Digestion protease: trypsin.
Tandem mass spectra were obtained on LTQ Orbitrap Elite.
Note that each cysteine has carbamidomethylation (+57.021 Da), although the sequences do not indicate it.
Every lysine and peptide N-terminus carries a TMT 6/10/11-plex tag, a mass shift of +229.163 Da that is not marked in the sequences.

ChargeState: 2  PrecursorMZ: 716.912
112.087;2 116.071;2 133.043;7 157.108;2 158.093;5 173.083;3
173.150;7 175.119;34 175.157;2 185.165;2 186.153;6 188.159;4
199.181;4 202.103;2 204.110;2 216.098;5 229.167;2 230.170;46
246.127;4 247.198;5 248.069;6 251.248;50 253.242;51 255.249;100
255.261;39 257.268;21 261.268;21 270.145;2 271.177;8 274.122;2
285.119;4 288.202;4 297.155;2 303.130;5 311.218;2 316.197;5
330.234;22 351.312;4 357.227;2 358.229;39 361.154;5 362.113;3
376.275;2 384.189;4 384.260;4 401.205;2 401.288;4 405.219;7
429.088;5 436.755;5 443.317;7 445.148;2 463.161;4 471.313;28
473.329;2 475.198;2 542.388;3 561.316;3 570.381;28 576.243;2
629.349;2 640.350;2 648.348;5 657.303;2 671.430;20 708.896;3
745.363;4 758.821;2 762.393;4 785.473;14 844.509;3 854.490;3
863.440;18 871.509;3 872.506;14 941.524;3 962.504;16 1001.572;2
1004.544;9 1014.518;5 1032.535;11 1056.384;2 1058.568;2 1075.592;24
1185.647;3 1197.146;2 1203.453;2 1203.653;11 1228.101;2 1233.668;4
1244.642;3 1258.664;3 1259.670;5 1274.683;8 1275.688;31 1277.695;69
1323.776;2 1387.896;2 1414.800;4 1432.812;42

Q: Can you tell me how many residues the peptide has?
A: Residues: 10.

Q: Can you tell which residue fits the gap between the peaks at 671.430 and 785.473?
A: The gap is 114.043, which matches asparagine (N), residue mass 114.043.

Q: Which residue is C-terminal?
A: That is arginine (R).

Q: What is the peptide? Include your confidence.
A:
1. QLVTNSCLIR, secure

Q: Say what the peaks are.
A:
230.170  whole tag
1432.812  precursor
358.229  b1
175.119  y1
570.381  b3
471.313  b2
1075.592  y9
330.234  a1
671.430  b4
863.440  y7
962.504  y8
785.473  b5
872.506  b6
1032.535  b7
1004.544  a7
271.177  y2-NH3
133.043  C(cam) immonium
443.317  a2
158.093  y1-NH3
648.348  y5
361.154  internal-SCL
303.130  internal-TNS
1014.518  b7-H2O
762.393  y6
401.288  y3
288.202  y2
384.260  y3-NH3
285.119  internal-TNS-H2O
463.161  internal-TNSC
745.363  y6-NH3
542.388  a3
561.316  y4
362.113  internal-NSC
854.490  b6-H2O
844.509  a6
475.198  internal-NSCL
1058.568  y9-NH3
157.108  y1-H2O
112.087  R-NH3 immonium

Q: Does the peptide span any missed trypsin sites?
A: No missed cleavages.

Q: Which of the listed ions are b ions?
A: b1, b2, b3, b4, b5, b6 and b7.

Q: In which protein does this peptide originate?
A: type I protein arginine methyltransferase (A0A3Q2CCR9), residues 312 to 321.

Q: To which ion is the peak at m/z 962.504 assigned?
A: What appears at m/z 962.504 is y8, namely the last 8 residues (VTNSCLIR), charge 1+.